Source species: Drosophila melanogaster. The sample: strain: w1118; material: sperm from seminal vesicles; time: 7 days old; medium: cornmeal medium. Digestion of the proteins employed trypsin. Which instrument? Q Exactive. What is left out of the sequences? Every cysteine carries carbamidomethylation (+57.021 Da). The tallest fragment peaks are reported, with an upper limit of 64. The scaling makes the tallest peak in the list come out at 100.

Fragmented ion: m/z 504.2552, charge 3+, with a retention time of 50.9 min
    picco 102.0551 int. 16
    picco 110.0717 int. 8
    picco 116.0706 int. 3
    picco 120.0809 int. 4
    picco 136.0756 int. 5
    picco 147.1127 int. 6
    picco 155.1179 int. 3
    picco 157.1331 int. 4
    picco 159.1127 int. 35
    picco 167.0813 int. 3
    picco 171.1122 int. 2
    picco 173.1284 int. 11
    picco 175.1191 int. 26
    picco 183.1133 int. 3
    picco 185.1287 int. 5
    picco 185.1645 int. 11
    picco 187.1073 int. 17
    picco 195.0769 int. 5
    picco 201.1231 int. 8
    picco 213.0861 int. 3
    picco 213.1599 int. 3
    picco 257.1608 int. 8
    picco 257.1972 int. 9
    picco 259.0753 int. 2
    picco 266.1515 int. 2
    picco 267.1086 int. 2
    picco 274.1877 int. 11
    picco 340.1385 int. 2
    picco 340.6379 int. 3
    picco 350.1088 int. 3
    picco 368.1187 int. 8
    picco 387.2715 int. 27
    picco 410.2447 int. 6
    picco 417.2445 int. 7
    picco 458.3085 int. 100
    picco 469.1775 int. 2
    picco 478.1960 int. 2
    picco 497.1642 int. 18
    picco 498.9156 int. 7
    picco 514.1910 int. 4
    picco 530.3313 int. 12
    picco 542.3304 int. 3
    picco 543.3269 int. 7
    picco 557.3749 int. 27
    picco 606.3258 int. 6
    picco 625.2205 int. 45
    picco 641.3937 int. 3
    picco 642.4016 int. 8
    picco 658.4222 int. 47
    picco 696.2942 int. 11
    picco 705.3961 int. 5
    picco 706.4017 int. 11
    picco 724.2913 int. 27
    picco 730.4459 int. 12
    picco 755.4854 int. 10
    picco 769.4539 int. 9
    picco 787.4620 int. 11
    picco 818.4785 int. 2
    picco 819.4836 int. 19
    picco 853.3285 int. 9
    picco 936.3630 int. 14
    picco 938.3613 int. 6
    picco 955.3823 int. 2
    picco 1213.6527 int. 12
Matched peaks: imm E 102.0551; imm H 110.0717; AL-CO internal 157.1331; VA internal 171.1122; TV-CO internal 173.1284; y1 175.1191; TV-H2O internal 183.1133; AL internal 185.1287; LV-CO internal 185.1645; TV internal 201.1231; LV internal 213.1599; y2-NH3 257.1608; HE internal 267.1086; y2 274.1877; b3-H2O 350.1088; b3 368.1187; y3 387.2715; y4 458.3085; b8-NH3²⁺ 469.1775; b4 497.1642; y5 557.3749; b5 625.2205; y6-NH3 641.3937; y6 658.4222; a6 696.2942; b6 724.2913; y7-H2O 769.4539; y7 787.4620; b7 853.3285; b8-H2O 936.3630
Interpretation: DDHEQVETVALVR, 0.99
PTMs: none
Monoisotopic mass: 1509.7423 Da
Share of listed intensity explained: 66%
Backbone bonds with an ion: 10 of 12
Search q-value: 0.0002
Precursor neutral mass: 1509.744 Da
Residues whose order the peaks leave open: D1-H3